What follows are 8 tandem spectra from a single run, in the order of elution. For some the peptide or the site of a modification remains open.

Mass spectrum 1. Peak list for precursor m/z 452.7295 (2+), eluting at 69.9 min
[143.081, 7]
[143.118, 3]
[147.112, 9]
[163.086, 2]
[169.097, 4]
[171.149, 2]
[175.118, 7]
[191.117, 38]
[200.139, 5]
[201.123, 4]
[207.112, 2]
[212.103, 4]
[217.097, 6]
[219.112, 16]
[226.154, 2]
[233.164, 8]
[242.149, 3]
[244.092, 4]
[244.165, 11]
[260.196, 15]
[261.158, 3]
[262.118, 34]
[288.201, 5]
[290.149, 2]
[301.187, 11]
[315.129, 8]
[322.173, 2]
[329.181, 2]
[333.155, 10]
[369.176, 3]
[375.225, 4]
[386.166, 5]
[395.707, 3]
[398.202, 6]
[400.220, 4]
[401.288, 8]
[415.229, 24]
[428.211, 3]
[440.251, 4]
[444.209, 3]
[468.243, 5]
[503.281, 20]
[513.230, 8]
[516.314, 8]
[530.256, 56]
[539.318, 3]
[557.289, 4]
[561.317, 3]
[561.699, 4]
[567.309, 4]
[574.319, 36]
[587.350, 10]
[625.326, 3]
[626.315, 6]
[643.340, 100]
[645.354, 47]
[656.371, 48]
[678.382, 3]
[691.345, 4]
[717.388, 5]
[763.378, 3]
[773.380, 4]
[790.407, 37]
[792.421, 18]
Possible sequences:
  [+43.0058]-AFLDNGPK, probability 0.99
Modified residues: carbamylation on the N-terminus; Monoisotopic mass: 903.4450 Da; Matched intensity: 44%; Measured neutral mass: 903.444 Da
Annotated peaks:
[143.081, 7] <none>
[143.118, 3] <none>
[147.112, 9] <y1>
[163.086, 2] <none>
[169.097, 4] <none>
[171.149, 2] <none>
[175.118, 7] <none>
[191.117, 38] <none>
[200.139, 5] <none>
[201.123, 4] <none>
[207.112, 2] <none>
[212.103, 4] <none>
[217.097, 6] <none>
[219.112, 16] <none>
[226.154, 2] <y2-H2O>
[233.164, 8] <FL-CO internal>
[242.149, 3] <none>
[244.092, 4] <none>
[244.165, 11] <y2>
[260.196, 15] <none>
[261.158, 3] <FL internal>
[262.118, 34] <b2>
[288.201, 5] <none>
[290.149, 2] <none>
[301.187, 11] <y3>
[315.129, 8] <none>
[322.173, 2] <y6 2+>
[329.181, 2] <none>
[333.155, 10] <none>
[369.176, 3] <none>
[375.225, 4] <none>
[386.166, 5] <none>
[395.707, 3] <y7 2+>
[398.202, 6] <y4-NH3>
[400.220, 4] <none>
[401.288, 8] <none>
[415.229, 24] <y4>
[428.211, 3] <none>
[440.251, 4] <none>
[444.209, 3] <none>
[468.243, 5] <none>
[503.281, 20] <none>
[513.230, 8] <y5-NH3>
[516.314, 8] <none>
[530.256, 56] <y5>
[539.318, 3] <none>
[557.289, 4] <none>
[561.317, 3] <none>
[561.699, 4] <none>
[567.309, 4] <none>
[574.319, 36] <none>
[587.350, 10] <none>
[625.326, 3] <y6-H2O>
[626.315, 6] <y6-NH3>
[643.340, 100] <y6>
[645.354, 47] <none>
[656.371, 48] <none>
[678.382, 3] <none>
[691.345, 4] <none>
[717.388, 5] <none>
[763.378, 3] <none>
[773.380, 4] <y7-NH3>
[790.407, 37] <y7>
[792.421, 18] <none>

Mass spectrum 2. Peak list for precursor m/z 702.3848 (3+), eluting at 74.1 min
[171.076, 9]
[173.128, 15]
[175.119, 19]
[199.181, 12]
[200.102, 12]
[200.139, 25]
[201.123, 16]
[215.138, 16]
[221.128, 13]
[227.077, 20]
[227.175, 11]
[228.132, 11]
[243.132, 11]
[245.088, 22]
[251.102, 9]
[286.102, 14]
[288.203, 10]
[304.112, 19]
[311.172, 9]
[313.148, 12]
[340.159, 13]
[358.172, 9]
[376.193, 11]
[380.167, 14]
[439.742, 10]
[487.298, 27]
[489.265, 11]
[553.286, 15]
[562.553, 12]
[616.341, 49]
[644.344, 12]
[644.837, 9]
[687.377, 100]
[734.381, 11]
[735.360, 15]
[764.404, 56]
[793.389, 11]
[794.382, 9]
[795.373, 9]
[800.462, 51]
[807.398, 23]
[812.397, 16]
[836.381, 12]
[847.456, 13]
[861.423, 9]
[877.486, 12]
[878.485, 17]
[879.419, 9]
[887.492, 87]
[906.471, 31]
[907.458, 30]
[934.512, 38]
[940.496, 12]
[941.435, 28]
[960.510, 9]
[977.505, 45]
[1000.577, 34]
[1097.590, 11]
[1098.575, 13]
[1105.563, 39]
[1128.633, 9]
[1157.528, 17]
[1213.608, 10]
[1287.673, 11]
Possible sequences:
  ILEAHQN[+0.9840]VAQLSLAEAQLR, probability 0.70
  ILEAHQ[+0.9840]NVAQLSLAEAQLR, probability 0.30
Measured neutral mass: 2104.133 Da
Annotated peaks, assuming the first:
[171.076, 9] <none>
[173.128, 15] <LS-CO internal>
[175.119, 19] <y1>
[199.181, 12] <a2>
[200.102, 12] <AQ internal>
[200.139, 25] <none>
[201.123, 16] <LS internal>
[215.138, 16] <LE-CO internal>
[221.128, 13] <none>
[227.077, 20] <none>
[227.175, 11] <b2>
[228.132, 11] <none>
[243.132, 11] <LE internal>
[245.088, 22] <none>
[251.102, 9] <none>
[286.102, 14] <none>
[288.203, 10] <y2>
[304.112, 19] <none>
[311.172, 9] <none>
[313.148, 12] <none>
[340.159, 13] <none>
[358.172, 9] <none>
[376.193, 11] <none>
[380.167, 14] <none>
[439.742, 10] <none>
[487.298, 27] <y4>
[489.265, 11] <none>
[553.286, 15] <b10 2+>
[562.553, 12] <none>
[616.341, 49] <y5>
[644.344, 12] <b12-H2O 2+>
[644.837, 9] <none>
[687.377, 100] <y6>
[734.381, 11] <none>
[735.360, 15] <none>
[764.404, 56] <none>
[793.389, 11] <none>
[794.382, 9] <none>
[795.373, 9] <none>
[800.462, 51] <y7>
[807.398, 23] <b7>
[812.397, 16] <none>
[836.381, 12] <none>
[847.456, 13] <none>
[861.423, 9] <none>
[877.486, 12] <none>
[878.485, 17] <none>
[879.419, 9] <none>
[887.492, 87] <y8>
[906.471, 31] <b8>
[907.458, 30] <none>
[934.512, 38] <none>
[940.496, 12] <none>
[941.435, 28] <none>
[960.510, 9] <none>
[977.505, 45] <b9>
[1000.577, 34] <y9>
[1097.590, 11] <none>
[1098.575, 13] <none>
[1105.563, 39] <b10>
[1128.633, 9] <y10>
[1157.528, 17] <none>
[1213.608, 10] <none>
[1287.673, 11] <b12-H2O>

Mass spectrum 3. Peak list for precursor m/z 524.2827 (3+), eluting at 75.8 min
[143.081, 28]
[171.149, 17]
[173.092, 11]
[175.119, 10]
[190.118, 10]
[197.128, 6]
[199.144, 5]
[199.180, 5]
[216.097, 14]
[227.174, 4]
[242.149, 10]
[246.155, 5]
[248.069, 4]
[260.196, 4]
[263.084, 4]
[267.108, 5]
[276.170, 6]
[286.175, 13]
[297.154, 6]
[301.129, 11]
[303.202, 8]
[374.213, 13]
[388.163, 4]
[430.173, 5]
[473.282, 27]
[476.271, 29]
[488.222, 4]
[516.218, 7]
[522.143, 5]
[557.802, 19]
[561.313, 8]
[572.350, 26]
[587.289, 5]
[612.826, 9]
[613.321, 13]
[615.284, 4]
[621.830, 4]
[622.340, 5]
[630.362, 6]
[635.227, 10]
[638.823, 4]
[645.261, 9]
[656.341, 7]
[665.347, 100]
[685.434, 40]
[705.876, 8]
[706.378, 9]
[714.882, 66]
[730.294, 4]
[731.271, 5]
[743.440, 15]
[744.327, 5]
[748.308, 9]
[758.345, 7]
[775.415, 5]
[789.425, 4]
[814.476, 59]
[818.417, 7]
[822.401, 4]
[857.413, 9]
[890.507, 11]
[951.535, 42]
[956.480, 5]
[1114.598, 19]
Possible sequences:
  [+43.0058]-VVSQYHELVVQAR, probability 0.99
Modified residues: carbamylation on the N-terminus; Monoisotopic mass: 1569.8263 Da; Matched intensity: 72%; Measured neutral mass: 1569.826 Da
Annotated peaks:
[143.081, 28] <b1>
[171.149, 17] <VV-CO internal>
[173.092, 11] <none>
[175.119, 10] <y1>
[190.118, 10] <none>
[197.128, 6] <none>
[199.144, 5] <VV internal>
[199.180, 5] <none>
[216.097, 14] <SQ internal>
[227.174, 4] <none>
[242.149, 10] <b2>
[246.155, 5] <y2>
[248.069, 4] <none>
[260.196, 4] <none>
[263.084, 4] <none>
[267.108, 5] <HE internal>
[276.170, 6] <none>
[286.175, 13] <none>
[297.154, 6] <none>
[301.129, 11] <YH internal>
[303.202, 8] <none>
[374.213, 13] <y3>
[388.163, 4] <none>
[430.173, 5] <YHE internal>
[473.282, 27] <y4>
[476.271, 29] <y8 2+>
[488.222, 4] <none>
[516.218, 7] <SQYH internal>
[522.143, 5] <none>
[557.802, 19] <y9 2+>
[561.313, 8] <none>
[572.350, 26] <y5>
[587.289, 5] <none>
[612.826, 9] <y10-H2O 2+>
[613.321, 13] <y10-NH3 2+>
[615.284, 4] <none>
[621.830, 4] <y10 2+>
[622.340, 5] <none>
[630.362, 6] <none>
[635.227, 10] <none>
[638.823, 4] <none>
[645.261, 9] <none>
[656.341, 7] <y11-H2O 2+>
[665.347, 100] <y11 2+>
[685.434, 40] <y6>
[705.876, 8] <y12-H2O 2+>
[706.378, 9] <y12-H2O 2+ iso1>
[714.882, 66] <y12 2+>
[730.294, 4] <none>
[731.271, 5] <none>
[743.440, 15] <none>
[744.327, 5] <none>
[748.308, 9] <none>
[758.345, 7] <none>
[775.415, 5] <none>
[789.425, 4] <none>
[814.476, 59] <y7>
[818.417, 7] <none>
[822.401, 4] <none>
[857.413, 9] <none>
[890.507, 11] <none>
[951.535, 42] <y8>
[956.480, 5] <none>
[1114.598, 19] <y9>

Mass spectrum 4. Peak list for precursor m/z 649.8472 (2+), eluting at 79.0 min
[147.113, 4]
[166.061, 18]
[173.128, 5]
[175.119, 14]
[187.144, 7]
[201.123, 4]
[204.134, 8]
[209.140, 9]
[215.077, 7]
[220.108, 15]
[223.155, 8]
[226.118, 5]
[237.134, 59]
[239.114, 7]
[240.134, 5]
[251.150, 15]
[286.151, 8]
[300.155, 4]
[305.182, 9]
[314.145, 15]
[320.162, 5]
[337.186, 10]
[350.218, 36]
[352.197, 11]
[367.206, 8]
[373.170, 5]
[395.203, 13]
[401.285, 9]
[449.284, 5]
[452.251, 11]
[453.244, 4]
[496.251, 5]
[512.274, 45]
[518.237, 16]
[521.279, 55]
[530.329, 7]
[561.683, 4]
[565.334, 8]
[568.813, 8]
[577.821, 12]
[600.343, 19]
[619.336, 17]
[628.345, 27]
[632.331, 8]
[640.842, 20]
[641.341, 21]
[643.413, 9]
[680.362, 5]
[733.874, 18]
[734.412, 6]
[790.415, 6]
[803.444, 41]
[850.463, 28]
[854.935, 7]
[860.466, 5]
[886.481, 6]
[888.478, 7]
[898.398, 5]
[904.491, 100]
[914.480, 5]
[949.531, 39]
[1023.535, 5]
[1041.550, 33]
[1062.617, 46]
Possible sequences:
  [+43.0058]-TLHTC[+57.0215]LELLR, probability 0.99
Modified residues: carbamylation on the N-terminus and carbamidomethylation on C5; Monoisotopic mass: 1297.6813 Da; Matched intensity: 46%; Measured neutral mass: 1297.680 Da
Annotated peaks:
[147.113, 4] <none>
[166.061, 18] <none>
[173.128, 5] <none>
[175.119, 14] <y1>
[187.144, 7] <none>
[201.123, 4] <none>
[204.134, 8] <none>
[209.140, 9] <none>
[215.077, 7] <none>
[220.108, 15] <none>
[223.155, 8] <LH-CO internal>
[226.118, 5] <none>
[237.134, 59] <none>
[239.114, 7] <HT internal>
[240.134, 5] <b2-H2O>
[251.150, 15] <LH internal>
[286.151, 8] <none>
[300.155, 4] <none>
[305.182, 9] <none>
[314.145, 15] <none>
[320.162, 5] <none>
[337.186, 10] <none>
[350.218, 36] <none>
[352.197, 11] <LHT internal>
[367.206, 8] <a3>
[373.170, 5] <none>
[395.203, 13] <b3>
[401.285, 9] <y3>
[449.284, 5] <none>
[452.251, 11] <none>
[453.244, 4] <none>
[496.251, 5] <b4>
[512.274, 45] <y8-H2O 2+>
[518.237, 16] <none>
[521.279, 55] <y8 2+>
[530.329, 7] <y4>
[561.683, 4] <none>
[565.334, 8] <none>
[568.813, 8] <y9-H2O 2+>
[577.821, 12] <y9 2+>
[600.343, 19] <none>
[619.336, 17] <none>
[628.345, 27] <none>
[632.331, 8] <none>
[640.842, 20] <precursor-H2O 2+>
[641.341, 21] <precursor-H2O 2+ iso1>
[643.413, 9] <y5>
[680.362, 5] <none>
[733.874, 18] <none>
[734.412, 6] <none>
[790.415, 6] <none>
[803.444, 41] <y6>
[850.463, 28] <none>
[854.935, 7] <none>
[860.466, 5] <none>
[886.481, 6] <y7-H2O>
[888.478, 7] <none>
[898.398, 5] <none>
[904.491, 100] <y7>
[914.480, 5] <none>
[949.531, 39] <none>
[1023.535, 5] <y8-H2O>
[1041.550, 33] <y8>
[1062.617, 46] <none>

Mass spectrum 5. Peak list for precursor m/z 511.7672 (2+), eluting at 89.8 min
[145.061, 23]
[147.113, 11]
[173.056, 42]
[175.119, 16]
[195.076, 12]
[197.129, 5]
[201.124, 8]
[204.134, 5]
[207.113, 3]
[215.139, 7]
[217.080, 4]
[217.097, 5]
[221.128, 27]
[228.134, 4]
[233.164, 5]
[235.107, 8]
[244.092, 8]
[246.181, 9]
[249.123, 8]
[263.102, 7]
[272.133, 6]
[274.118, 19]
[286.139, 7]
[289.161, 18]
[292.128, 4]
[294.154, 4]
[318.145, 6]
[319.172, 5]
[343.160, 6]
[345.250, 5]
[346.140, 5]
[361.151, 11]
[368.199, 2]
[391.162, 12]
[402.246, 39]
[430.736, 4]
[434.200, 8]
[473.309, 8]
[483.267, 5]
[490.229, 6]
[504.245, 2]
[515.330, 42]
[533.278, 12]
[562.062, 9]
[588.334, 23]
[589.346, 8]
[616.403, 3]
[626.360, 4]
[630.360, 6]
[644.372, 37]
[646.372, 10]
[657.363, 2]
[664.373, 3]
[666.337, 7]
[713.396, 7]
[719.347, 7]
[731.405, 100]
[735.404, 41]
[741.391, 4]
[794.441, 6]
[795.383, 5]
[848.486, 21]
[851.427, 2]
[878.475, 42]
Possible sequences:
  [+43.0058]-TFSEILNR, probability 0.99
Modified residues: carbamylation on the N-terminus; Monoisotopic mass: 1021.5193 Da; Matched intensity: 50%; Measured neutral mass: 1021.520 Da
Annotated peaks:
[145.061, 23] <b1>
[147.113, 11] <none>
[173.056, 42] <none>
[175.119, 16] <y1>
[195.076, 12] <none>
[197.129, 5] <none>
[201.124, 8] <none>
[204.134, 5] <none>
[207.113, 3] <FS-CO internal>
[215.139, 7] <none>
[217.080, 4] <SE internal>
[217.097, 5] <FS-H2O internal>
[221.128, 27] <none>
[228.134, 4] <LN internal>
[233.164, 5] <none>
[235.107, 8] <FS internal>
[244.092, 8] <none>
[246.181, 9] <none>
[249.123, 8] <none>
[263.102, 7] <none>
[272.133, 6] <y2-NH3>
[274.118, 19] <b2-H2O>
[286.139, 7] <none>
[289.161, 18] <y2>
[292.128, 4] <b2>
[294.154, 4] <none>
[318.145, 6] <none>
[319.172, 5] <none>
[343.160, 6] <none>
[345.250, 5] <none>
[346.140, 5] <none>
[361.151, 11] <b3-H2O>
[368.199, 2] <none>
[391.162, 12] <none>
[402.246, 39] <y3>
[430.736, 4] <y7-H2O 2+>
[434.200, 8] <none>
[473.309, 8] <none>
[483.267, 5] <none>
[490.229, 6] <none>
[504.245, 2] <none>
[515.330, 42] <y4>
[533.278, 12] <none>
[562.062, 9] <none>
[588.334, 23] <none>
[589.346, 8] <none>
[616.403, 3] <none>
[626.360, 4] <y5-H2O>
[630.360, 6] <none>
[644.372, 37] <y5>
[646.372, 10] <none>
[657.363, 2] <none>
[664.373, 3] <none>
[666.337, 7] <none>
[713.396, 7] <y6-H2O>
[719.347, 7] <none>
[731.405, 100] <y6>
[735.404, 41] <none>
[741.391, 4] <none>
[794.441, 6] <none>
[795.383, 5] <none>
[848.486, 21] <none>
[851.427, 2] <none>
[878.475, 42] <y7>

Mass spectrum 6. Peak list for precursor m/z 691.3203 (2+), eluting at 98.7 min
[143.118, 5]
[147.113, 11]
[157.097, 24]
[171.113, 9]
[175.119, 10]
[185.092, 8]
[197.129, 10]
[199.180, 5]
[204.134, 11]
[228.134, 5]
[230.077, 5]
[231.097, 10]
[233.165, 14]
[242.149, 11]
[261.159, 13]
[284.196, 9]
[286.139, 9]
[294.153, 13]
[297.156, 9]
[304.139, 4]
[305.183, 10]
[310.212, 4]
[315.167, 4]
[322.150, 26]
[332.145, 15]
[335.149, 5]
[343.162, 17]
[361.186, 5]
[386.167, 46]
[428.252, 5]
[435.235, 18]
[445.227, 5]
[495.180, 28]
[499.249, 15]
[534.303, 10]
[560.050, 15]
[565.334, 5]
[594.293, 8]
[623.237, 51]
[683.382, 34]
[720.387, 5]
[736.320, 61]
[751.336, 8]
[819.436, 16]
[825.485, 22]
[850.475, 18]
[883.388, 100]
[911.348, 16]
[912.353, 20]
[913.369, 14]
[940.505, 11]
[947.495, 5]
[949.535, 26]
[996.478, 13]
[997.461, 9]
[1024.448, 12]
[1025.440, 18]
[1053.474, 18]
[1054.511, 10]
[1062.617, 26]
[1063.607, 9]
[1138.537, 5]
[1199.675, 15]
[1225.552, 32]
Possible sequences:
  [+43.0058]-LGDGLFLQC[+57.0215]C[+57.0215]R, probability 0.99
Modified residues: carbamylation on the N-terminus, carbamidomethylation on C9 and carbamidomethylation on C10; Monoisotopic mass: 1380.6278 Da; Matched intensity: 41%; Measured neutral mass: 1380.626 Da
Annotated peaks:
[143.118, 5] <none>
[147.113, 11] <none>
[157.097, 24] <b1>
[171.113, 9] <none>
[175.119, 10] <y1>
[185.092, 8] <none>
[197.129, 10] <none>
[199.180, 5] <none>
[204.134, 11] <none>
[228.134, 5] <none>
[230.077, 5] <GDG internal>
[231.097, 10] <none>
[233.165, 14] <none>
[242.149, 11] <none>
[261.159, 13] <none>
[284.196, 9] <none>
[286.139, 9] <DGL internal>
[294.153, 13] <none>
[297.156, 9] <none>
[304.139, 4] <none>
[305.183, 10] <none>
[310.212, 4] <none>
[315.167, 4] <none>
[322.150, 26] <none>
[332.145, 15] <none>
[335.149, 5] <y2>
[343.162, 17] <GDGL internal>
[361.186, 5] <none>
[386.167, 46] <b4>
[428.252, 5] <none>
[435.235, 18] <none>
[445.227, 5] <none>
[495.180, 28] <y3>
[499.249, 15] <b5>
[534.303, 10] <none>
[560.050, 15] <none>
[565.334, 5] <none>
[594.293, 8] <none>
[623.237, 51] <y4>
[683.382, 34] <none>
[720.387, 5] <none>
[736.320, 61] <y5>
[751.336, 8] <none>
[819.436, 16] <none>
[825.485, 22] <none>
[850.475, 18] <none>
[883.388, 100] <y6>
[911.348, 16] <none>
[912.353, 20] <none>
[913.369, 14] <none>
[940.505, 11] <none>
[947.495, 5] <none>
[949.535, 26] <none>
[996.478, 13] <y7>
[997.461, 9] <none>
[1024.448, 12] <none>
[1025.440, 18] <none>
[1053.474, 18] <none>
[1054.511, 10] <none>
[1062.617, 26] <none>
[1063.607, 9] <none>
[1138.537, 5] <none>
[1199.675, 15] <none>
[1225.552, 32] <y10>

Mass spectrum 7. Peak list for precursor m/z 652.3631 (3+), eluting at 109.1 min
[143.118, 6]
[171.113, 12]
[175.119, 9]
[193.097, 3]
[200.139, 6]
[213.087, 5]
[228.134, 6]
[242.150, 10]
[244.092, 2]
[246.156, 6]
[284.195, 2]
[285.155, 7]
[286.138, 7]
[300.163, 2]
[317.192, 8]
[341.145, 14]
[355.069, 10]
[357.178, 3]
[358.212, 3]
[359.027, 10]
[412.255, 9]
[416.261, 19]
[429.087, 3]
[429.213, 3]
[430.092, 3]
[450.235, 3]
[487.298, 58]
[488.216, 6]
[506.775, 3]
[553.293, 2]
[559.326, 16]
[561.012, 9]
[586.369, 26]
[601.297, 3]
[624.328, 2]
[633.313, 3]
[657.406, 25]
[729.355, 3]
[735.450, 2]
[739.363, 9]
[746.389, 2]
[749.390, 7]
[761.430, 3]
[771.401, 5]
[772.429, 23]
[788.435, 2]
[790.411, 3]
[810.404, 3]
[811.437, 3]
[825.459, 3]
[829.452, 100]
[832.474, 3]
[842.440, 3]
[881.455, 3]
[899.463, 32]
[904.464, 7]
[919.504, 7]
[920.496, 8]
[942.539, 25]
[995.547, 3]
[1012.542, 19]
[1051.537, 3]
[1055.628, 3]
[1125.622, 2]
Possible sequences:
  VALQFPDQLLGDAVAVAAR selected as M+1, probability 0.90
Modified residues: none; Monoisotopic mass: 1953.0684 Da; Matched intensity: 77%; Measured neutral mass: 1954.067 Da (M+1 peak)
Annotated peaks:
[143.118, 6] <a2>
[171.113, 12] <b2>
[175.119, 9] <y1>
[193.097, 3] <none>
[200.139, 6] <none>
[213.087, 5] <PD internal>
[228.134, 6] <none>
[242.150, 10] <LQ internal>
[244.092, 2] <DQ internal>
[246.156, 6] <y2>
[284.195, 2] <b3>
[285.155, 7] <none>
[286.138, 7] <LGD internal>
[300.163, 2] <y3-NH3>
[317.192, 8] <y3>
[341.145, 14] <PDQ internal>
[355.069, 10] <none>
[357.178, 3] <DQL internal>
[358.212, 3] <none>
[359.027, 10] <none>
[412.255, 9] <b4>
[416.261, 19] <y4>
[429.087, 3] <none>
[429.213, 3] <none>
[430.092, 3] <none>
[450.235, 3] <none>
[487.298, 58] <y5>
[488.216, 6] <QFPD internal>
[506.775, 3] <none>
[553.293, 2] <none>
[559.326, 16] <b5>
[561.012, 9] <none>
[586.369, 26] <y6>
[601.297, 3] <none>
[624.328, 2] <none>
[633.313, 3] <none>
[657.406, 25] <y7>
[729.355, 3] <none>
[735.450, 2] <none>
[739.363, 9] <none>
[746.389, 2] <none>
[749.390, 7] <none>
[761.430, 3] <none>
[771.401, 5] <b7>
[772.429, 23] <y8>
[788.435, 2] <none>
[790.411, 3] <none>
[810.404, 3] <none>
[811.437, 3] <y9-H2O>
[825.459, 3] <none>
[829.452, 100] <y9>
[832.474, 3] <none>
[842.440, 3] <none>
[881.455, 3] <b8-H2O>
[899.463, 32] <b8>
[904.464, 7] <none>
[919.504, 7] <y18-NH3 2+>
[920.496, 8] <none>
[942.539, 25] <y10>
[995.547, 3] <none>
[1012.542, 19] <b9>
[1051.537, 3] <none>
[1055.628, 3] <y11>
[1125.622, 2] <b10>

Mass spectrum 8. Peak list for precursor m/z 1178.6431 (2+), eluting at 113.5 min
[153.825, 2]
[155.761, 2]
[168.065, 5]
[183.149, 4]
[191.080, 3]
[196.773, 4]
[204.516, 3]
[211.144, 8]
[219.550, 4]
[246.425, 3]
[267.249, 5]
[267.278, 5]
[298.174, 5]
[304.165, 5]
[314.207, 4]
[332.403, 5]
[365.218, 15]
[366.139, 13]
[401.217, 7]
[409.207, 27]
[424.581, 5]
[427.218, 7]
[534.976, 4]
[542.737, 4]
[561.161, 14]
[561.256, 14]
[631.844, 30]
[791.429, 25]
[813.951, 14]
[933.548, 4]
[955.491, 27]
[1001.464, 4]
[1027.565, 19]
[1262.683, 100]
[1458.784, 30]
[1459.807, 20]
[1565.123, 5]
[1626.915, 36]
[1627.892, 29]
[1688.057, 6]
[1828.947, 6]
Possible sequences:
  [+43.0058]-FIPLSEPAPVPPIPNEQQLAR, probability 0.90
Modified residues: carbamylation on the N-terminus; Monoisotopic mass: 2355.2587 Da; Matched intensity: 42%; Measured neutral mass: 2355.272 Da
Annotated peaks:
[153.825, 2] <none>
[155.761, 2] <none>
[168.065, 5] <none>
[183.149, 4] <IP-CO internal>
[191.080, 3] <b1>
[196.773, 4] <none>
[204.516, 3] <none>
[211.144, 8] <IP internal>
[219.550, 4] <none>
[246.425, 3] <none>
[267.249, 5] <none>
[267.278, 5] <none>
[298.174, 5] <PLS internal>
[304.165, 5] <b2>
[314.207, 4] <none>
[332.403, 5] <none>
[365.218, 15] <PAPV internal>
[366.139, 13] <none>
[401.217, 7] <b3>
[409.207, 27] <none>
[424.581, 5] <none>
[427.218, 7] <PLSE internal>
[534.976, 4] <none>
[542.737, 4] <none>
[561.161, 14] <none>
[561.256, 14] <none>
[631.844, 30] <y11 2+>
[791.429, 25] <none>
[813.951, 14] <y15 2+>
[933.548, 4] <none>
[955.491, 27] <y8>
[1001.464, 4] <none>
[1027.565, 19] <none>
[1262.683, 100] <y11>
[1458.784, 30] <none>
[1459.807, 20] <none>
[1565.123, 5] <none>
[1626.915, 36] <none>
[1627.892, 29] <none>
[1688.057, 6] <none>
[1828.947, 6] <none>

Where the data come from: organism=Homo sapiens. Conditions of this sample: strain: NB4; material: cells; medium: RPMI-1640; method: label-free nanoLC-MS/MS, Q Exactive, Top10 HCD. Proteins were cut into peptides with trypsin. Which fragmentation method? HCD.